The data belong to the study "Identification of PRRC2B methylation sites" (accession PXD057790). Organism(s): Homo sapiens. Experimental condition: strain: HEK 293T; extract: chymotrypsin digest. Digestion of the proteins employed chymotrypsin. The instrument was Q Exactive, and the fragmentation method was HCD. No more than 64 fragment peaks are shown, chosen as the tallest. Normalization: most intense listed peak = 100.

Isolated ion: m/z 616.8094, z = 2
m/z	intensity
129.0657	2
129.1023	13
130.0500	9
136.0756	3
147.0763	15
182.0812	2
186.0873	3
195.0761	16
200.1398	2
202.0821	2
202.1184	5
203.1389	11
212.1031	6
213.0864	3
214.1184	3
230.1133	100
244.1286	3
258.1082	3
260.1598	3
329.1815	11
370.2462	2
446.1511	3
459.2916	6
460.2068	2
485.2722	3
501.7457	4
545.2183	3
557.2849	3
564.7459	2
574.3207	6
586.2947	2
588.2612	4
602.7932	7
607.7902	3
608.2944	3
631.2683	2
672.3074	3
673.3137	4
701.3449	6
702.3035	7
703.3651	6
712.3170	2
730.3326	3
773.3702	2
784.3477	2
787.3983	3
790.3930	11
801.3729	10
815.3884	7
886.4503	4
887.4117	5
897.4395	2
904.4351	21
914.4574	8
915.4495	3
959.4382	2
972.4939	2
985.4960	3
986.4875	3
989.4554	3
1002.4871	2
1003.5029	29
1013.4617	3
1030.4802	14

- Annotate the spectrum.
  203.14: y2 +LA | 459.29: y5 +KGA | 574.32: y6 +D | 703.37: y7 +E | 790.39: y8 +S | 904.44: y9 +N | 1003.50: y10 +V | 230.11: b2 +TQ | 329.18: b3 +V | 959.44: b9 | 1030.48: b10 +A | 773.37: y8-NH3 | 887.41: y9-NH3 | 985.50: y10-H2O | 212.10: b2-H2O | 213.09: b2-NH3 | 1013.46: b10-NH3 | 202.12: a2 | 1002.49: a10 | 608.29: precursor-NH3++ | 129.07: int(GA) | 202.08: int(NS) | 214.12: int(VN) | 244.13: int(DK) | 370.25: int(KGAL) | 446.15: int(NSED) | 460.21: int(SEDK)

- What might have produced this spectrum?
  TQVNSEDKGALA, 0.99

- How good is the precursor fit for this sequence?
  The error is -0.2 ppm, given a calculated m/z of 616.8095.